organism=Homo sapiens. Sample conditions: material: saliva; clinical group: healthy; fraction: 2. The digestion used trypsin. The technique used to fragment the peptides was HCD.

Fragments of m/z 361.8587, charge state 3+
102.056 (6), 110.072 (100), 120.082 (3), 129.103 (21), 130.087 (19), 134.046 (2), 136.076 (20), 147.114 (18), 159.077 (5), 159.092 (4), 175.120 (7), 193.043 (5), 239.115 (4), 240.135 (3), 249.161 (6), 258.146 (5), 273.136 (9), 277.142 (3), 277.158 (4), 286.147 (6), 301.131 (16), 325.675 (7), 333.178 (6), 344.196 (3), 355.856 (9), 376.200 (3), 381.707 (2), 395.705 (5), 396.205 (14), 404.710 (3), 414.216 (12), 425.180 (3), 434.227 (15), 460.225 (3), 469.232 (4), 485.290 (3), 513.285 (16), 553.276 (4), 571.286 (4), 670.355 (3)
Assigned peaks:
- 102.056: imm E
- 110.072: imm H
- 129.103: y1-H2O
- 130.087: y1-NH3
- 136.076: imm Y
- 147.114: y1
- 159.077: int. TG
- 239.115: int. HT
- 249.161: int. YL-CO
- 258.146: y2-H2O
- 273.136: a2
- 277.142: y5-H2O++
- 277.158: int. YL
- 286.147: y5++
- 301.131: b2
- 325.675: b5++
- 333.178: y3
- 355.856: precursor-H2O+++
- 376.200: b6++
- 395.705: b7-H2O++
- 396.205: b3-H2O
- 404.710: b7++
- 414.216: b3
- 425.180: int. HTGE
- 434.227: y4
- 460.225: b8-H2O++
- 469.232: b8++
- 485.290: a4
- 513.285: b4
- 553.276: y5-H2O
- 571.286: y5
- 670.355: y6
Sequences that fit:
* HYLVHTGEK - 0.99
Calculated monoisotopic mass: 1082.5509 Da; Explained intensity: 92%; Bond coverage: 7 of 8; Protein: PR domain zinc finger protein 1 (PRDM1, O75626); Protein positions: 621-629; Species: Homo sapiens; Neutral mass: 1082.554 Da